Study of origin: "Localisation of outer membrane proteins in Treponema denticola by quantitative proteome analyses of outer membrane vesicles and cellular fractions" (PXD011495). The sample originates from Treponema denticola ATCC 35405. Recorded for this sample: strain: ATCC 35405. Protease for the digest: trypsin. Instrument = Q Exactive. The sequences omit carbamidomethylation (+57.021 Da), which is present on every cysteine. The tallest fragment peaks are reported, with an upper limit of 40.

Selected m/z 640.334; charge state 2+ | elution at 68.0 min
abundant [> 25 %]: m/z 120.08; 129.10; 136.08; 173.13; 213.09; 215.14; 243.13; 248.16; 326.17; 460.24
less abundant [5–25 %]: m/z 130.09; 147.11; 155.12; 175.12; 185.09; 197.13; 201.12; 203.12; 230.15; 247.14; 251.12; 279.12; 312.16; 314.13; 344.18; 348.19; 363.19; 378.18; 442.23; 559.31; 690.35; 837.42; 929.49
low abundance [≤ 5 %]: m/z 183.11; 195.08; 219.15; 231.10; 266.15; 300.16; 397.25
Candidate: IETVFMVPDTK
ID confidence: firm
PTMs: none; Bond coverage: 9 of 10; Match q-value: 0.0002; Protein's organism: Treponema denticola; Order not shown by the fragments: I1-E2
Peaks accounted for: 460.24 (y(4)), 248.16 (y(2)), 215.14 (a(2)), 243.13 (b(2)), 120.08 (immonium F), 129.10 (y(1)-H2O), 173.13 (TV-CO internal), 326.17 (b(3)-H2O), 213.09 (PD internal), 348.19 (TVF internal), 279.12 (FM internal), 314.13 (PDT internal), 201.12 (TV internal), 344.18 (b(3)), 147.11 (y(1)), 837.42 (y(7)), 559.31 (y(5)), 442.23 (y(4)-H2O), 251.12 (FM-CO internal), 230.15 (y(2)-H2O), 247.14 (VF internal), 130.09 (y(1)-NH3), 363.19 (y(3)), 312.16 (VPD internal), 378.18 (VFM internal), 690.35 (y(6)), 185.09 (PD-CO internal), 197.13 (VP internal), 183.11 (TV-H2O internal), 219.15 (VF-CO internal), 231.10 (ET internal)